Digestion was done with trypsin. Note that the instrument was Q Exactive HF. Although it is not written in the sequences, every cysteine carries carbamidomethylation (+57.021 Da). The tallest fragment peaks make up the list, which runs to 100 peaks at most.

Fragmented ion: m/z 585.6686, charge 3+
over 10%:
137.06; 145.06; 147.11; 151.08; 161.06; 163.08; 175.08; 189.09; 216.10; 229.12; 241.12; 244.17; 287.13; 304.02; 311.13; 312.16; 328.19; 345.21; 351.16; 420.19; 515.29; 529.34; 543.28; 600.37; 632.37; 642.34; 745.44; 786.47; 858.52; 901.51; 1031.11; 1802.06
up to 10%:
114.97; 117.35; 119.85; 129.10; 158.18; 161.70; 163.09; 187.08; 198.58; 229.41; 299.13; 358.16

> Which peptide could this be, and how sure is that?
SGAVDLVVIDSVAALTPK
Confidence in the match: 0.99
Alternatives: none

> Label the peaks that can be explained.
244.17: y(2), 642.34: b(7), 600.37: y(6), 901.51: y(9), 543.28: b(6), 328.19: y(3)-NH3, 216.10: b(3), 345.21: y(3), 529.34: y(5), 145.06: b(2), 786.47: y(8), 147.11: y(1), 129.10: y(1)-H2O

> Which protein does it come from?
Protein RecA (recA, A0AAI8ML62), residues 135 to 152.

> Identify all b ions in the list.
b2, b3, b6 and b7.

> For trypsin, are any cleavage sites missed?
It has none.

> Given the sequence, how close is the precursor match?
Calculated m/z 585.6681 implies an error of +0.8 ppm.